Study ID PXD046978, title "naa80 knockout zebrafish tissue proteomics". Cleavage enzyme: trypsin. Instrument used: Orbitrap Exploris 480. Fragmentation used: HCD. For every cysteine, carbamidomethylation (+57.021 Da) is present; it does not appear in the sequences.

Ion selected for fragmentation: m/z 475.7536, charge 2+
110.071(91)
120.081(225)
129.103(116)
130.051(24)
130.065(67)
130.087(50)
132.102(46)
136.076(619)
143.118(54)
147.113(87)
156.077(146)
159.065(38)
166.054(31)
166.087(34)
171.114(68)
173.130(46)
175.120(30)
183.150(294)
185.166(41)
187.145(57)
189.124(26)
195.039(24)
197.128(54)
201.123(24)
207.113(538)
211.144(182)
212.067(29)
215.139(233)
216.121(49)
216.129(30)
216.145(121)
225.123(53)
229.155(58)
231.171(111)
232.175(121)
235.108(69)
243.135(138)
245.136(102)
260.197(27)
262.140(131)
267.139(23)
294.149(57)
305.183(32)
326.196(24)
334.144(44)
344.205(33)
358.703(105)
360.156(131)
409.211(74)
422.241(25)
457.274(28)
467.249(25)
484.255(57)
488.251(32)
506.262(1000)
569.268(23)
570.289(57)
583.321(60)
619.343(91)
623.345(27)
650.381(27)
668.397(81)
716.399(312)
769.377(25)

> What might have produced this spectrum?
AYPLPFDK
Posterior probability: 0.99

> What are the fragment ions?
147.113 = y1 | 262.140 = y2 | 409.211 = y3 | 506.262 = y4 | 619.343 = y5 | 716.399 = y6 | 358.703 = y6++ | 235.108 = b2 | 129.103 = y1-H2O | 130.087 = y1-NH3 | 488.251 = y4-H2O | 207.113 = a2 | 183.150 = int(PL-CO) | 211.144 = int(PL) | 360.156 = int(PFD) | 570.289 = int(PLPFD) | 120.081 = imm(F) | 136.076 = imm(Y)

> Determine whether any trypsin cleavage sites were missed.
None were missed.

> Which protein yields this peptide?
D-serine dehydratase (zgc:162816, A0AB13A9S2), residues 86 to 93.